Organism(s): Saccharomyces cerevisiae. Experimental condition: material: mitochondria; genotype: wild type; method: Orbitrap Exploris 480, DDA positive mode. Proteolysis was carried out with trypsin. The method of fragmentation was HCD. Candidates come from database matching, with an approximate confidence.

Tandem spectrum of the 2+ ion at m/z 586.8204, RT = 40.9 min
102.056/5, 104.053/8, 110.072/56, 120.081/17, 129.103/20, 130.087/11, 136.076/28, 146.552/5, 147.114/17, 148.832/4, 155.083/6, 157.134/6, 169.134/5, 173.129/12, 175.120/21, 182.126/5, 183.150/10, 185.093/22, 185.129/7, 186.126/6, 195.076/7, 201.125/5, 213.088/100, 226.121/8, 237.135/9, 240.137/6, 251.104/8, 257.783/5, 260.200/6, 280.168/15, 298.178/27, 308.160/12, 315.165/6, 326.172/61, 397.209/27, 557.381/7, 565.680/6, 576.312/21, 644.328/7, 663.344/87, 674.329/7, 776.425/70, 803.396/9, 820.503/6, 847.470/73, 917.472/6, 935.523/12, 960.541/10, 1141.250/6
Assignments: 175.120 y1 +R, 663.344 y5, 776.425 y6 +I, 847.470 y7 +A, 326.172 b3 +IPD, 397.209 b4 +A, 308.160 b3-H2O, 183.150 a2, 298.178 a3, 157.134 int(AI-CO), 185.093 int(PD-CO), 185.129 int(AI), 213.088 int(PD), 102.056 E immonium, 104.053 M immonium
Candidate sequences:
1. IPDAIM(+15.99)EVLR	70%
2. something else	30%
Neutral mass: 1171.626 Da